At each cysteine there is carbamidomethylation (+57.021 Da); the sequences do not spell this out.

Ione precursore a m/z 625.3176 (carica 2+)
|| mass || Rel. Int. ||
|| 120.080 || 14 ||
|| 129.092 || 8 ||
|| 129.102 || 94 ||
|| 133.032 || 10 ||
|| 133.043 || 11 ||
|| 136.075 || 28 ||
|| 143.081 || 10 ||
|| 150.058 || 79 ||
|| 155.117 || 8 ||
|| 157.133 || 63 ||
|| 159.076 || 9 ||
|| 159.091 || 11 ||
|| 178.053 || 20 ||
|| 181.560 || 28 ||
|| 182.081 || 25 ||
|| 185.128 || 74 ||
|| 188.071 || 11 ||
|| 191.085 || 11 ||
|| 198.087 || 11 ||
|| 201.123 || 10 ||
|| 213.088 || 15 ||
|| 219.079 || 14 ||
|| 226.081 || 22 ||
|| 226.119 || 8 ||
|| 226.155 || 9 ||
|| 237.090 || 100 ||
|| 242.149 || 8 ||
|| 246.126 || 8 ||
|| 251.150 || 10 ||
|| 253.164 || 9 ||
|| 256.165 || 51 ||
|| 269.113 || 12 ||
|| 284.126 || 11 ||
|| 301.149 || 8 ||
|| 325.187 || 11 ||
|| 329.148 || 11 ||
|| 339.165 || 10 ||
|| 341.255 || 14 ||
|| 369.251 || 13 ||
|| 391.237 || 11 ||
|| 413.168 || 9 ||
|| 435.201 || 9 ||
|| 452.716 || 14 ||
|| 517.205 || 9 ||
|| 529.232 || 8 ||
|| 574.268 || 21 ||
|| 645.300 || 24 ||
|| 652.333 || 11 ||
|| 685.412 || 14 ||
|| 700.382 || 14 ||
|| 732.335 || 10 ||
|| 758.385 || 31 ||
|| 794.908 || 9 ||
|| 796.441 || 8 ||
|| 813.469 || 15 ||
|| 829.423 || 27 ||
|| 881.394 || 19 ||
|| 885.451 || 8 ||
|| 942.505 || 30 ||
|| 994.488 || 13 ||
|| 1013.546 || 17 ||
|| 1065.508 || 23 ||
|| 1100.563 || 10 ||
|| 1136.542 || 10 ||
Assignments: y1 +M 150.058, y2 +S 237.090, y8 881.394, y10 +AI 1065.508, y11 +A 1136.542, b2 +LA 185.128, b3 +A 256.165, b4 +I 369.251, b7 +KGM 685.412, b8 +Q 813.469, b9 +E 942.505, b10 +A 1013.546, b11 +S 1100.563, y2-H2O 219.079, b8-NH3 796.441, a2 157.133, a4 341.255, internal AA 143.081, internal AS 159.076, internal QEA 329.148
Proposed peptides:
- LAAIKGMQEASM (prob. 0.99)
Elemental formula: C52H92N14O17S2; Theoretical neutral mass: 1248.6206 Da; Error: +0.0 ppm; Explained intensity: 47%; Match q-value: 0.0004; Protein's organism: Homo sapiens; Observed mass: 1248.621 Da; Peptide ends: one end was not made by the enzyme; Order not shown by the fragments: K5-M7

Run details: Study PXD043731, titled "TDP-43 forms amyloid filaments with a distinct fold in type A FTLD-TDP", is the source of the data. The origin of the sample is Homo sapiens. Digested with chymotrypsin. Acquisition: HCD on Orbitrap Eclipse.